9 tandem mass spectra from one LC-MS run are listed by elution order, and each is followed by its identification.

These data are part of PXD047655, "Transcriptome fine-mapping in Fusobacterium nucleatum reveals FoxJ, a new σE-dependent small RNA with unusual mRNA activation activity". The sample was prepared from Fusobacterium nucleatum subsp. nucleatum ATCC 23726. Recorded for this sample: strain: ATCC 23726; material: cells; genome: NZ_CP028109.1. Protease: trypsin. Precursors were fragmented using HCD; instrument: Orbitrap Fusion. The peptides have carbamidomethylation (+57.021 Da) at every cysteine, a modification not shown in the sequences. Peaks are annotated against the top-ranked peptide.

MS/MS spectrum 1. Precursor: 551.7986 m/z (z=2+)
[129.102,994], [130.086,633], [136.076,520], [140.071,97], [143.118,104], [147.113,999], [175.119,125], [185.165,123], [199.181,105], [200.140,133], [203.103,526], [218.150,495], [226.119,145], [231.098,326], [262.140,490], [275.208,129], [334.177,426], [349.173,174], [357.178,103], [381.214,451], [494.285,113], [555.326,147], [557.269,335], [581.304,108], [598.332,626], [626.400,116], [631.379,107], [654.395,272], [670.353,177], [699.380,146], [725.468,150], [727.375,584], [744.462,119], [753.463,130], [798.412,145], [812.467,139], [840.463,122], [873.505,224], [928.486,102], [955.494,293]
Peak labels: {"147.113": "y(1) +K", "218.150": "y(2) +A", "494.285": "y(9) 2+", "557.269": "b(5)", "670.353": "b(6) +I", "798.412": "b(7) +Q", "129.102": "y(1)-H2O", "130.086": "y(1)-NH3", "200.140": "y(2)-H2O", "357.178": "internal DIQ"}
Suggested sequence: DGRIDIQSAK
Estimated confidence: confident
Modified residues: none
Elemental formula: C45H79N15O17
Explained intensity: 37%
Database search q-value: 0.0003
Stretches of unproven order: G2-D5

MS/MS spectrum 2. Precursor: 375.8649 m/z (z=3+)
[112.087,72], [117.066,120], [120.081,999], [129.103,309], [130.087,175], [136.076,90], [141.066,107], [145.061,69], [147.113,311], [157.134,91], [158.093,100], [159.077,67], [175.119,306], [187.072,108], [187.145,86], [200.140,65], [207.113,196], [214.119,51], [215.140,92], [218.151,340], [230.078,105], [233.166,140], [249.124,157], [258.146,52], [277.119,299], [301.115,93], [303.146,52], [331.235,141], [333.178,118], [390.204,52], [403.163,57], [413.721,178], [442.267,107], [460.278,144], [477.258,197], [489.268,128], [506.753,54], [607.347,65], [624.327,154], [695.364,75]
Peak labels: {"175.119": "y(1) +R", "413.721": "y(6) 2+", "506.753": "y(8) 2+ +AD", "158.093": "y(1)-NH3", "477.258": "y(3)-NH3", "624.327": "y(4)-NH3", "695.364": "y(5)-NH3", "157.134": "a(2)", "301.115": "internal ADN", "112.087": "immonium R-NH3", "120.081": "immonium F", "136.076": "immonium Y"}
Suggested sequence: IADNAFYRR
Estimated confidence: fairly confident
Modified residues: none
Elemental formula: C50H76N16O14
Explained intensity: 39%
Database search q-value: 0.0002
Stretches of unproven order: A2-D3, N4-R8

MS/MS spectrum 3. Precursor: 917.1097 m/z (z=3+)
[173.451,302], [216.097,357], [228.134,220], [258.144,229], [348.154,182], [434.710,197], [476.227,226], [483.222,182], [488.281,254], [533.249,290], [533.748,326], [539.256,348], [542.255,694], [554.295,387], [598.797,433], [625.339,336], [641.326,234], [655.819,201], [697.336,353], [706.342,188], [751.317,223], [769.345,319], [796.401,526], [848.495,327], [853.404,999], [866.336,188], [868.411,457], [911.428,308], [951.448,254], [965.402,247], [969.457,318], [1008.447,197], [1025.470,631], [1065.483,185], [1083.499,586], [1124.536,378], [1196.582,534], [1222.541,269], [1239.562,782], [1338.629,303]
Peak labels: {"488.281": "y(4)", "625.339": "y(5) +H", "796.401": "y(7) +GN", "911.428": "y(8) +D", "1025.470": "y(9) +N", "1124.536": "y(10) +V", "1239.562": "y(11) +D", "1338.629": "y(12) +V", "539.256": "b(5)", "769.345": "b(7) +TE", "868.411": "b(8) +V", "434.710": "b(8) 2+", "969.457": "b(9) +T", "1083.499": "b(10) +N", "542.255": "b(10) 2+", "1196.582": "b(11) +L", "598.797": "b(11) 2+", "655.819": "b(12) 2+ +N", "706.342": "b(13) 2+ +T", "258.144": "y(2)-NH3", "1008.447": "y(9)-NH3", "1222.541": "y(11)-NH3", "951.448": "b(9)-H2O", "476.227": "b(9)-H2O 2+", "1065.483": "b(10)-H2O", "533.249": "b(10)-H2O 2+", "697.336": "b(13)-H2O 2+", "216.097": "internal TN", "228.134": "internal NL", "533.748": "b(10)-H2O 2+ M+1"}
Suggested sequence: KGDTHTEVTNLNTVDVNDGNHNVQK
Estimated confidence: confident
Modified residues: none
Elemental formula: C112H181N37O44
Explained intensity: 77%
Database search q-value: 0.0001
Stretches of unproven order: K1-H5, T6-E7, G19-N20, N22-K25

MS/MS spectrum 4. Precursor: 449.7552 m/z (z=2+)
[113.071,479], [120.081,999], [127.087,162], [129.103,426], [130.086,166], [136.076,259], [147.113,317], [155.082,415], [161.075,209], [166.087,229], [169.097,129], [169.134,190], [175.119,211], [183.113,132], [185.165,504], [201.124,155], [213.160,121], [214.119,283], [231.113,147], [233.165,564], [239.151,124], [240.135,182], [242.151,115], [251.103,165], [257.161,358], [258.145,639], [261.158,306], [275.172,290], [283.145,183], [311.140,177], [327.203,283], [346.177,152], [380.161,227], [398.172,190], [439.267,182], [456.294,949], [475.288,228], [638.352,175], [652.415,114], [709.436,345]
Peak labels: {"147.113": "y(1) +K", "275.172": "y(2) +Q", "475.288": "y(4) +SI", "638.352": "y(5) +Y", "261.158": "b(2) +IF", "129.103": "y(1)-H2O", "130.086": "y(1)-NH3", "257.161": "y(2)-H2O", "258.145": "y(2)-NH3", "233.165": "a(2)", "380.161": "internal FYS-H2O", "398.172": "internal FYS", "120.081": "immonium F", "136.076": "immonium Y"}
Suggested sequence: IFYSIQK
Estimated confidence: fairly confident
Modified residues: none
Elemental formula: C44H67N9O11
Explained intensity: 45%
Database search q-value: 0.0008
Stretches of unproven order: I1-F2, S4-I5

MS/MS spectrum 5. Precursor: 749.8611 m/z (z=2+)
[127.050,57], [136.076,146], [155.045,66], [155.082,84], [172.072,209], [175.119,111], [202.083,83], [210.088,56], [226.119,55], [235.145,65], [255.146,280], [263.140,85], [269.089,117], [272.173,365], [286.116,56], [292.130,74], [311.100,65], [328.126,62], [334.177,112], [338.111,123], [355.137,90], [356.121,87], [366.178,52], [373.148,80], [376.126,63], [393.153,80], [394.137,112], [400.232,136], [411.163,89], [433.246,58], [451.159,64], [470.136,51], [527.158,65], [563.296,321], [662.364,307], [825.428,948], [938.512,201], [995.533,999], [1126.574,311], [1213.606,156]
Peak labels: {"175.119": "y(1) +R", "272.173": "y(2) +P", "400.232": "y(3) +Q", "563.296": "y(4) +Y", "662.364": "y(5) +V", "825.428": "y(6) +Y", "938.512": "y(7) +I", "995.533": "y(8) +G", "1126.574": "y(9) +M", "1213.606": "y(10) +S", "172.072": "b(2) +GN", "286.116": "b(3) +N", "373.148": "b(4) +S", "255.146": "y(2)-NH3", "155.045": "b(2)-NH3", "269.089": "b(3)-NH3", "355.137": "b(4)-H2O", "356.121": "b(4)-NH3", "202.083": "internal NS", "226.119": "internal QP", "235.145": "internal YV-CO", "263.140": "internal YV", "292.130": "internal YQ", "334.177": "internal GIY", "433.246": "internal GIYV", "136.076": "immonium Y"}
Suggested sequence: GNNSMGIYVYQPR
Estimated confidence: confident
Modified residues: none
Elemental formula: C65H99N19O20S
Explained intensity: 84%
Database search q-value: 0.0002
Stretches of unproven order: G1-N2

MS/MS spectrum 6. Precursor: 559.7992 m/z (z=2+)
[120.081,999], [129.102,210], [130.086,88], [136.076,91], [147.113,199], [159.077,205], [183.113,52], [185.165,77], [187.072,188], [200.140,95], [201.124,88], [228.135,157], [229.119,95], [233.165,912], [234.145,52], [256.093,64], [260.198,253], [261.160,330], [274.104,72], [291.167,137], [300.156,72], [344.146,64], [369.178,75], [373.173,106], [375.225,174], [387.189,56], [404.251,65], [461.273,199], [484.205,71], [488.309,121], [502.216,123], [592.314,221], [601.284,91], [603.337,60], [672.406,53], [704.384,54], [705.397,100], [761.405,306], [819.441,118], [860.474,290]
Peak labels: {"147.113": "y(1) +K", "234.145": "y(2) +S", "291.167": "y(3) +G", "404.251": "y(4) +L", "461.273": "y(5) +G", "592.314": "y(6) +M", "705.397": "y(7) +I", "819.441": "y(8) +N", "187.072": "b(2) +DA", "300.156": "b(3) +L", "129.102": "y(1)-H2O", "130.086": "y(1)-NH3", "159.077": "a(2)", "228.135": "internal GLG"}
Suggested sequence: DALNIMGLGSK
Estimated confidence: confident
Modified residues: none
Elemental formula: C47H83N13O16S
Explained intensity: 30%
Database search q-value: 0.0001
Stretches of unproven order: D1-A2

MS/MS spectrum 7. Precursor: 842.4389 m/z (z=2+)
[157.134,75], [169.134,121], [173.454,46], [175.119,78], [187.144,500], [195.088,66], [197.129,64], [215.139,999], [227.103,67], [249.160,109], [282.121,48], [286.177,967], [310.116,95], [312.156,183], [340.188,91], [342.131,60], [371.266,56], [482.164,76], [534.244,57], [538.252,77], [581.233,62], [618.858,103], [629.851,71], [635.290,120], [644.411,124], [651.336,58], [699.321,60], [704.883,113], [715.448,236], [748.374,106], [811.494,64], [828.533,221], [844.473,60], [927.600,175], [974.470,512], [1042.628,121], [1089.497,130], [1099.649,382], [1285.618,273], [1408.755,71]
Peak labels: {"534.244": "y(4)", "635.290": "y(5) +T", "748.374": "y(6) +L", "974.470": "y(8) +PE", "1089.497": "y(9) +D", "1285.618": "y(11) +PV", "215.139": "b(2) +TL", "286.177": "b(3) +A", "197.129": "b(2)-H2O", "187.144": "a(2)", "227.103": "internal PE", "312.156": "internal PVD", "340.188": "internal PEL", "342.131": "internal DPE", "538.252": "internal PVDPE", "651.336": "internal PVDPEL", "699.321": "internal PELTEE"}
Suggested sequence: TLAIPVDPELTEEEK
Estimated confidence: confident
Modified residues: none
Elemental formula: C74H122N16O28
Explained intensity: 63%
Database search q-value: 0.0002
Stretches of unproven order: T1-L2, P5-V6, P8-E9, E12-K15

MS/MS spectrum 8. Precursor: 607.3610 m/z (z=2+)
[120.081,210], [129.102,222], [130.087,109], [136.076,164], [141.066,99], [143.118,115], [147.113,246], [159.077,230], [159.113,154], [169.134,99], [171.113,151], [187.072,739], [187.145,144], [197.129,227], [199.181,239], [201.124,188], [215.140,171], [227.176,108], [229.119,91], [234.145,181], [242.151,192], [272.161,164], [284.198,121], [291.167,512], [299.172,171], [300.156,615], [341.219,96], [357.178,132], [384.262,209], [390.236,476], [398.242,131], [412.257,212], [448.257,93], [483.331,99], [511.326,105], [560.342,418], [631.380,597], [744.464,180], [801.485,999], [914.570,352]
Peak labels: {"147.113": "y(1) +K", "234.145": "y(2) +S", "291.167": "y(3) +G", "390.236": "y(4) +V", "560.342": "y(6) +GL", "631.380": "y(7) +A", "744.464": "y(8) +I", "801.485": "y(9) +G", "914.570": "y(10) +L", "187.072": "b(2) +GE", "300.156": "b(3) +I", "129.102": "y(1)-H2O", "130.087": "y(1)-NH3", "159.077": "a(2)", "272.161": "a(3)", "143.118": "internal LG-CO", "171.113": "internal LG", "199.181": "internal IL-CO", "227.176": "internal IL", "242.151": "internal GIA", "284.198": "internal ILG", "299.172": "internal GIAG", "341.219": "internal AGLV"}
Suggested sequence: GEILGIAGLVGSK
Estimated confidence: confident
Modified residues: none
Elemental formula: C54H96N14O17
Explained intensity: 74%
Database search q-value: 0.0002
Stretches of unproven order: G1-E2, G8-L9

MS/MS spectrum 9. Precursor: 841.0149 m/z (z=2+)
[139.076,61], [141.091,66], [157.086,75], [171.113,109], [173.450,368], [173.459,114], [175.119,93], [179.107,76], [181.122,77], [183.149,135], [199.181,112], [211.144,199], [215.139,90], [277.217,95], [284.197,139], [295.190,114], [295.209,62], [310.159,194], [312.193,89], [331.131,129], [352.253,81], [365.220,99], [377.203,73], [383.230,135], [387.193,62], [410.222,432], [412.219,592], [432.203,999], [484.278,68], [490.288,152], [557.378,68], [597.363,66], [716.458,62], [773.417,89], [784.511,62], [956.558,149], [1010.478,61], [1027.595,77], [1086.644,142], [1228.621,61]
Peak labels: {"377.203": "y(3) +TEK", "490.288": "y(4) +I", "716.458": "y(6) +LI", "1086.644": "y(10)", "211.144": "b(2) +LP", "183.149": "a(2)"}
Suggested sequence: LPLTAVGVVDLIITEK
Estimated confidence: fairly confident
Modified residues: none
Elemental formula: C78H137N17O23
Explained intensity: 13%
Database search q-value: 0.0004
Stretches of unproven order: L1-P2, L3-V6, G7-D10, T14-K16